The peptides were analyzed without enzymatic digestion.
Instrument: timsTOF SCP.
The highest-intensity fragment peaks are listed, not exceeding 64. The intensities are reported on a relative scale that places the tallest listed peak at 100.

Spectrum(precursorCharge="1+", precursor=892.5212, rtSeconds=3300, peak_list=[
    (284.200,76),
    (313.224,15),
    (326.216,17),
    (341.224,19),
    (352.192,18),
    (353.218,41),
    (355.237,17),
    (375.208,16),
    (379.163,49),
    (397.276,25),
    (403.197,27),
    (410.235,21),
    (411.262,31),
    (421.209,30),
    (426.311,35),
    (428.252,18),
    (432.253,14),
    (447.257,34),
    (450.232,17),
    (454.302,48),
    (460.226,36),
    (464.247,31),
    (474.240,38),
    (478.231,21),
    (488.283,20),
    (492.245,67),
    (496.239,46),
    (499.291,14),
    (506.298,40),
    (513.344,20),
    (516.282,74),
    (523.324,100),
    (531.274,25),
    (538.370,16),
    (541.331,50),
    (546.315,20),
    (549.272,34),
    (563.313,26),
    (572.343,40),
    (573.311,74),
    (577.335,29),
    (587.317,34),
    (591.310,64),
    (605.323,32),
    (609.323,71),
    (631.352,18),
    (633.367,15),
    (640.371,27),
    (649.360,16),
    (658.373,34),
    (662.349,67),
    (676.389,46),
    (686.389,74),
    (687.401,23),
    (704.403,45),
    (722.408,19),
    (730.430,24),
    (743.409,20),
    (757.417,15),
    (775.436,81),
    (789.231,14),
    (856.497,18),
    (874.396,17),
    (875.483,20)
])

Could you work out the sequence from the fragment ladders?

The neutral mass of the precursor (m/z 892.5212, 1+) is 891.514 Da.

Take water plus a proton (19.018) as the start and read the y series from the C-terminus:
y? 352.192: +333.174 = a gap (residues unknown)
y? 496.239: +144.047 = maybe G + S; order not shown
y? 609.323: +113.084 = L/I
y? 722.408: +113.085 = L/I
MH+ exceeds the last y ion by 170.11, corresponding to maybe A + V, or G + L/I; order not shown

For the b series, read from the N-terminus and start from a proton (1.007):
b? 284.200: +283.193 = a gap (residues unknown)
b? 397.276: +113.076 = L/I
b? 454.302: +57.026 = G
b? 541.331: +87.029 = S
b? 704.403: +163.072 = Y
b? 775.436: +71.033 = A
The gap from the last b ion to the whole peptide (MH+, less water) is 99.07, which corresponds to V

The steps fix [170.11]LLGSYAV, where a mass stands for residues that they leave open. L stands for leucine or isoleucine, which have the same mass.

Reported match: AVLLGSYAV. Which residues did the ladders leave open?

AV accounts for the 170.11 gap (calc. 170.106).
Total: 891.507 Da calculated, 891.514 Da from the precursor.

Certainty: 99%
Ions assigned: b6-H2O 523.324; b8 775.436; b3 284.200; b7-H2O 686.389; y6 609.323; y6-H2O 591.310; b6 541.331; int. GSYA 379.163; b5 454.302; y5 496.239; b7 704.403; a5 426.311; y4-H2O 421.209; b4 397.276; b7-H2O isotope 687.401; y5-H2O 478.231; a6 513.344; precursor-NH3 875.483; y7 722.408; y3 352.192; b8-H2O 757.417